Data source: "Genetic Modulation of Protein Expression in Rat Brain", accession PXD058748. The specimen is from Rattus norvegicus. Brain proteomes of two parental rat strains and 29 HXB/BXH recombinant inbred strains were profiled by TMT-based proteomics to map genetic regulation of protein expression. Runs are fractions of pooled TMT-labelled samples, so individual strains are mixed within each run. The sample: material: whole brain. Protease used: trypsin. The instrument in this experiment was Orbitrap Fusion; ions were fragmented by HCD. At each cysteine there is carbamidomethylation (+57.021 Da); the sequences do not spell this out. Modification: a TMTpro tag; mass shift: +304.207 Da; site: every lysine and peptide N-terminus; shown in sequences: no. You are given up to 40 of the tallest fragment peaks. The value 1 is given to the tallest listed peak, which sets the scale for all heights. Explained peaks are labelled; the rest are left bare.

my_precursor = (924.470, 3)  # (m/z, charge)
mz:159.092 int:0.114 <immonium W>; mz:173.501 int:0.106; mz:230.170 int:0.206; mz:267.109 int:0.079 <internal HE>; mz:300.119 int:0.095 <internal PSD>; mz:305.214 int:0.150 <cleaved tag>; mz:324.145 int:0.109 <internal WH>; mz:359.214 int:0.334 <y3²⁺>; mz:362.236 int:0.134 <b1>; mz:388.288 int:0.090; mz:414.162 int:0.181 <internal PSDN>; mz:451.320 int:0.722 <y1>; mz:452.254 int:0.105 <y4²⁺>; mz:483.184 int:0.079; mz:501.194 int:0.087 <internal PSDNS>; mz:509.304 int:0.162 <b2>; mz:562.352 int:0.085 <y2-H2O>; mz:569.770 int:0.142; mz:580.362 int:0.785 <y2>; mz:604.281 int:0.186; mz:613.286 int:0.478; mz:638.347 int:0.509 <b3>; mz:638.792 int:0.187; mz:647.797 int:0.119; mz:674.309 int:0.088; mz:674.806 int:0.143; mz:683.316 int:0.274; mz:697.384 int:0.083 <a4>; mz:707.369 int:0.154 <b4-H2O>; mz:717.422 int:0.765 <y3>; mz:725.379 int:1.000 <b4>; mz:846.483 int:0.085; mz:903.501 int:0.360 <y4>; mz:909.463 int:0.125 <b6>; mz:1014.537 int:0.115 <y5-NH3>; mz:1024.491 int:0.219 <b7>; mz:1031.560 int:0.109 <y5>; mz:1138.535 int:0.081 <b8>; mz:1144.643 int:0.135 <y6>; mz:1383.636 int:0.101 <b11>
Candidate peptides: {"GFESPSDNSSAMLLQWHEK": 0.99}
Formula: C110[13C]14H189N27[15N]4O38S
Calculated monoisotopic mass: 2770.3882 Da
Explained intensity: 76%
Cleavages seen: 14 of 18
Neutral mass: 2770.388 Da
Stretches of unproven order: P5-S6, S9-A11, M12-L13